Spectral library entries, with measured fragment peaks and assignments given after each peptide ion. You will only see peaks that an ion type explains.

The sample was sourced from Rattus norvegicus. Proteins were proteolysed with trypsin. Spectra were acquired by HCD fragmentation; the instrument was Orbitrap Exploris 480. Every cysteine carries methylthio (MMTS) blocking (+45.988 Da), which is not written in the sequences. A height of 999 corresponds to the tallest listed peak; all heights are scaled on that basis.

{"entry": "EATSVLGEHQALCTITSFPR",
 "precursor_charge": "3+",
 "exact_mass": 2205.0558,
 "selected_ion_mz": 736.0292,
 "mz_array": [173.092, 506.270, 607.320, 720.403, 803.380, 803.880, 821.450, 859.922, 952.974, 970.449, 1003.493, 1154.571],
 "intensity_array": [362, 312, 999, 327, 281, 327, 355, 657, 303, 612, 392, 313],
 "ann": ["a2", "y4", "y5", "y6", "y14^2", "y14^2+i", "y7", "y15^2", "y17^2", "y8", "y18^2", "y10"]}
ID confidence: near certain, 99%

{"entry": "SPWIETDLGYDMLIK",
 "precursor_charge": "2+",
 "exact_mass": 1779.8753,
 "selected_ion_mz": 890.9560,
 "mz_array": [129.102, 130.086, 136.076, 147.113, 157.097, 159.091, 171.113, 185.092, 260.196, 284.139, 371.171, 456.257, 484.257, 504.324, 613.298, 782.407, 829.373, 839.432, 847.433, 952.519, 1067.543, 1168.595, 1279.616, 1297.632, 1410.724, 1596.801],
 "intensity_array": [386, 104, 375, 290, 354, 881, 98, 303, 177, 207, 920, 150, 274, 155, 169, 128, 109, 271, 111, 252, 232, 548, 155, 999, 474, 217],
 "ann": ["y1-18", "y1-17", "immonium Y", "y1", "a2", "immonium W", "internal-LG", "b2", "y2", "internal-PW", "b3", "a4", "b4", "y4", "b5", "y6", "b7", "y7", "y14^2", "y8", "y9", "y10", "y11-18", "y11", "y12", "y13"]}
ID confidence: very likely, 90%

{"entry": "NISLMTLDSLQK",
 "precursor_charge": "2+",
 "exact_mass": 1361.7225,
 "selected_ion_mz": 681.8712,
 "mz_array": [147.113, 200.139, 228.134, 297.156, 315.166, 410.242, 475.287, 590.317, 703.400, 804.445, 935.487, 1048.564, 1135.603],
 "intensity_array": [100, 999, 426, 216, 80, 73, 95, 78, 83, 254, 345, 181, 699],
 "ann": ["y1", "a2", "b2", "b3-18", "b3", "b4-18", "y4", "y5", "y6", "y7", "y8", "y9", "y10"]}
ID confidence: near certain, 99%